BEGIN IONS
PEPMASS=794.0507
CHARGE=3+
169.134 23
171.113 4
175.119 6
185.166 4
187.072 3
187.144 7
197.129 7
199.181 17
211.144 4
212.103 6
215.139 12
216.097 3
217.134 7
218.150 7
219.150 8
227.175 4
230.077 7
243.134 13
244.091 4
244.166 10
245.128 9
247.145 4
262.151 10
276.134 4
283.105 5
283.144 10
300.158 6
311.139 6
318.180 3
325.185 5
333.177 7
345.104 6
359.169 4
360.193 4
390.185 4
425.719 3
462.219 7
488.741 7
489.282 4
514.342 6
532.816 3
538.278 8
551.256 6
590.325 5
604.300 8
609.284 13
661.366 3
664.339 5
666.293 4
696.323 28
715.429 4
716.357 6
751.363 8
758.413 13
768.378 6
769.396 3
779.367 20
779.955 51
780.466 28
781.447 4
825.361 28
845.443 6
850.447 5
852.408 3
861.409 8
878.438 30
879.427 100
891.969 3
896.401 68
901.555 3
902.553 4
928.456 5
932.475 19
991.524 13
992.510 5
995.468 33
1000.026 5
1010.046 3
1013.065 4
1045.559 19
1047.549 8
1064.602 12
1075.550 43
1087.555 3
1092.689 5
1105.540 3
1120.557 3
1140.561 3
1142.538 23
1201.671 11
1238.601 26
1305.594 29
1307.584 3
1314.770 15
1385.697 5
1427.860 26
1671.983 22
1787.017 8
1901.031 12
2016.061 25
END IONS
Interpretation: YPITEFQPVYFVAESFEDAK - 0.99
Molecular formula: C114H158N22O34; Precursor mass error: -0.3 ppm; Intensity explained: 41%; Bond coverage: 13 of 19; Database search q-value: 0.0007; Organism: Danio rerio; Order taken from the database: Y1-E5, P8-V9, A19-K20
Fragment ions: 879.43 b7 | 896.40 y8 | 1075.55 b9 | 995.47 y9 | 1305.59 y11 | 696.32 y6 | 825.36 y7 | 1238.60 b10 | 1142.54 y10 | 609.28 y5 | 751.36 b6 | 861.41 b7-H2O | 604.30 b5 | 1047.55 a9 | 462.22 y4 | 333.18 y3 | 218.15 y2 | 716.36 internal PITEFQ | 300.16 internal VAE | 1385.70 b11 | 325.19 internal QPV | 360.19 internal PVY | 318.18 internal FVA

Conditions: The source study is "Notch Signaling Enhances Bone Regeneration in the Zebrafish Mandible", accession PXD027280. The sample was taken from Danio rerio. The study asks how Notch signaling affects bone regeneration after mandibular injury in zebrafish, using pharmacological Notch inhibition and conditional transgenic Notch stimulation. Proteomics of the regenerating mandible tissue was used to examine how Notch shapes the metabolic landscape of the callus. The sample: material: regenerating mandible tissue. Protein digestion was performed with trypsin. Acquired on Q Exactive HF. Fragments with a clear isotope pattern were recalculated as singly charged ions.